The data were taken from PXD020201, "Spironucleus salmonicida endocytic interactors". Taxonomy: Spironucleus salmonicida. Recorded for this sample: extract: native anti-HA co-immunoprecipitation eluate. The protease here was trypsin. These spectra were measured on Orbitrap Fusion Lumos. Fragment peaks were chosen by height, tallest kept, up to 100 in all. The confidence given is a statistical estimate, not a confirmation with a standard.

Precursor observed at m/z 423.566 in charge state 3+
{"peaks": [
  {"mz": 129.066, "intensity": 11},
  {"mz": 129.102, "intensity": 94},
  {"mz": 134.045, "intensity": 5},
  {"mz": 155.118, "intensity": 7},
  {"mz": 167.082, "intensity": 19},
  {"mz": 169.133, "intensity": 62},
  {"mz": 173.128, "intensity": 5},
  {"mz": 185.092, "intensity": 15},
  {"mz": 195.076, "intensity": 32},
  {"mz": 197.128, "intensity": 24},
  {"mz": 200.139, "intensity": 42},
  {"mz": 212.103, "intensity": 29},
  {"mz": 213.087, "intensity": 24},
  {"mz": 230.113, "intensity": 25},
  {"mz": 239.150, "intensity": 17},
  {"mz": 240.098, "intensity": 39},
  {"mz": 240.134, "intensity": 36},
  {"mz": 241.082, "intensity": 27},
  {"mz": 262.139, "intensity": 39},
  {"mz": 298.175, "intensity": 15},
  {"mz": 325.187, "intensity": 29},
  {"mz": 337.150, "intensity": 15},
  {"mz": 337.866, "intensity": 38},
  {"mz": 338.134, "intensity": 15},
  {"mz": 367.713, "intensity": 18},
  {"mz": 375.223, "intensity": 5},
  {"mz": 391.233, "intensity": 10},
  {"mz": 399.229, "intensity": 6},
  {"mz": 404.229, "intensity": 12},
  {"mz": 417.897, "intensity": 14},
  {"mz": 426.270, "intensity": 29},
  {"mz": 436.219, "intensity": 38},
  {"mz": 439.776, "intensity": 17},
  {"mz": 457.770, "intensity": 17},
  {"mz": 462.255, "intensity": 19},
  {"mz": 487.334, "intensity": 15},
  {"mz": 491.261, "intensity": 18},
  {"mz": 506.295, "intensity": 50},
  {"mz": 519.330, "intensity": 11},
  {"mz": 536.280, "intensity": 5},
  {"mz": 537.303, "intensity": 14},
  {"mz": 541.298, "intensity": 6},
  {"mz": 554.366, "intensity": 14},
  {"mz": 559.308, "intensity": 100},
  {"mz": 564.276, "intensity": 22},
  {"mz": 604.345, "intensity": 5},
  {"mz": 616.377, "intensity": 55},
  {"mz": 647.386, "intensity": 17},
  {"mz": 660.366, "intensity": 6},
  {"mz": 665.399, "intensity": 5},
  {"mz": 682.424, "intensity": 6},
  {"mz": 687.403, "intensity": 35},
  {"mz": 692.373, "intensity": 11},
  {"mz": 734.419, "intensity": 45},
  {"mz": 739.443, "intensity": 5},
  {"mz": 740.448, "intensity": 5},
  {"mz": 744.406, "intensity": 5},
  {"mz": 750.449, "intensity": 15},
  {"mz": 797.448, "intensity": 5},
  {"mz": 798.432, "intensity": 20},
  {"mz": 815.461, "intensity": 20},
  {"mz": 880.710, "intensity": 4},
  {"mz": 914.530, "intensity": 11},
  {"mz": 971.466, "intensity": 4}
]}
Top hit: QEPVQKPSIKD - 99%
Modifications: none | Elemental formula: C55H93N15O19 | Calculated monoisotopic mass: 1267.6772 Da | Matched intensity: 55% | Measured neutral mass: 1267.676 Da
Fragment assignments:
- y1, 134.045
- internal-PS-H2O, 167.082
- internal-PV-CO, 169.133
- internal-PS, 185.092
- internal-PV, 197.128
- a2, 230.113
- b2-H2O, 240.098
- b2-NH3, 241.082
- y2, 262.139
- internal-PSI, 298.175
- internal-PVQ, 325.187
- b3-H2O, 337.150
- y9^3, 337.866
- b3-NH3, 338.134
- y3, 375.223
- y7-H2O^2, 399.229
- internal-KPSI, 426.270
- b4-H2O, 436.219
- y8^2, 457.770
- y4, 462.255
- y9^2, 506.295
- y5-H2O, 541.298
- y5, 559.308
- b5-H2O, 564.276
- y6, 687.403
- b6-H2O, 692.373
- y7-H2O, 797.448
- y7-NH3, 798.432
- y7, 815.461
- y8, 914.530